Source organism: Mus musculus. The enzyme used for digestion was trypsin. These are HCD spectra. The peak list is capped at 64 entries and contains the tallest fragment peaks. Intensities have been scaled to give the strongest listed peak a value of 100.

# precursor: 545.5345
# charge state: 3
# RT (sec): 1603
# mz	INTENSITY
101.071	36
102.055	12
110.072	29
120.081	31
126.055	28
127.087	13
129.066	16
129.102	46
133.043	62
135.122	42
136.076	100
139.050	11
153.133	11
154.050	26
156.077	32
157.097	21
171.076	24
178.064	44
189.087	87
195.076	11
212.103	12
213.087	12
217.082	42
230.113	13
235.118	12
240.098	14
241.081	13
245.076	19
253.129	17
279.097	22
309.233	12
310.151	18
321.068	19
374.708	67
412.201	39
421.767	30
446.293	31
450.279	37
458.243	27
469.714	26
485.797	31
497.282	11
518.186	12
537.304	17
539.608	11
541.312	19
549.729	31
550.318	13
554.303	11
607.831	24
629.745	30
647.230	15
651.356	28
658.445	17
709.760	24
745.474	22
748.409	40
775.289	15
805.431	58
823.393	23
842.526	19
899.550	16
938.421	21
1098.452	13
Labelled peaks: 156.077: y1 +H, 253.129: y2 +P, 310.151: y3 +G, 823.393: y8, 412.201: y8 2+, 938.421: y9 +D, 469.714: y9 2+, 1098.452: y10 +C[+57.0215], 549.729: y10 2+, 629.745: y11 2+ +C[+57.0215], 709.760: y12 2+ +C[+57.0215], 217.082: b2 +SE, 235.118: y2-H2O, 189.087: a2, 102.055: imm(E), 110.072: imm(H), 133.043: imm(C(cam))
Suggested sequence: SEC[+57.0215]C[+57.0215]C[+57.0215]DGGRGWGPH 99%
Formula: C63H91N23O23S3 | Theoretical neutral mass: 1633.5820 Da | Precursor error: -0.2 ppm | Matched intensity: 31% | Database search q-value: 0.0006 | Measured neutral mass: 1633.582 Da | Termini: one end was not made by the enzyme | Stretches of unproven order: S1-E2, G7-W11